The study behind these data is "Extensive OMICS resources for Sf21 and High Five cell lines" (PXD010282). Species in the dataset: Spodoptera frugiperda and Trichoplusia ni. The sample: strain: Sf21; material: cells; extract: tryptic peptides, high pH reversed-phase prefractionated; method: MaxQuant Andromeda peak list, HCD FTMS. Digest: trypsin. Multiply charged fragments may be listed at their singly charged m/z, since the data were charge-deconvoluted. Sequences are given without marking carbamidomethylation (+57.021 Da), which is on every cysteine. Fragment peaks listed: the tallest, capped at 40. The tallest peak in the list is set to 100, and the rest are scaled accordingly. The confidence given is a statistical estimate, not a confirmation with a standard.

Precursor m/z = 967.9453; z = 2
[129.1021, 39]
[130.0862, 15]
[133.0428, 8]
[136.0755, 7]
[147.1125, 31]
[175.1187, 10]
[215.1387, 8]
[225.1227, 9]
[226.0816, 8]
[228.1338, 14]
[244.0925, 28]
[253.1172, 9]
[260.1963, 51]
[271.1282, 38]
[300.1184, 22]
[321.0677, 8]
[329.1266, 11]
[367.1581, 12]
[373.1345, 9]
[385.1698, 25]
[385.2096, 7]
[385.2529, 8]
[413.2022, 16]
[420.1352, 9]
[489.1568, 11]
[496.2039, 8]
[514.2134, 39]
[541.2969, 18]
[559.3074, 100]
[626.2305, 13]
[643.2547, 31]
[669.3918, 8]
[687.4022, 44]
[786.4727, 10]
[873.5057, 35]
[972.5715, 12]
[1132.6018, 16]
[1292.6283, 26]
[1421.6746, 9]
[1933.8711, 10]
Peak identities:
m/z 129.1021: y1-H2O
m/z 130.0862: y1-NH3
m/z 133.0428: Imm-C(cam)
m/z 147.1125: y1
m/z 226.0816: int(NE-H2O)
m/z 228.1338: int(LN)
m/z 244.0925: int(NE)
m/z 253.1172: b2-H2O
m/z 260.1963: y2
m/z 271.1282: b2
m/z 300.1184: int(PSD)
m/z 321.0677: int(CC)
m/z 367.1581: b3-H2O
m/z 373.1345: int(NEE)
m/z 385.1698: b3
m/z 413.2022: int(PSDL)
m/z 420.1352: int(CCV)
m/z 496.2039: b4-H2O
m/z 514.2134: b4
m/z 541.2969: y5-H2O
m/z 559.3074: y5
m/z 626.2305: b5-NH3
m/z 643.2547: b5
m/z 669.3918: y6-H2O
m/z 687.4022: y6
m/z 786.4727: y7
m/z 873.5057: y8
m/z 972.5715: y9
m/z 1132.6018: y10
m/z 1292.6283: y11
m/z 1421.6746: y12
Top hit: [+27.9949]-ELNEECCVSVKPSDLK
Certainty: good
Modifications: formylation on the N-terminus | Molecular formula: C79H131N21O31S2 | Calculated mass: 1933.8761 Da | Share of listed intensity explained: 90% | Bond coverage: 12 of 15 | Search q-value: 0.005 | Observed mass: 1933.876 Da | Residues whose order the peaks leave open: E1-L2, P12-D14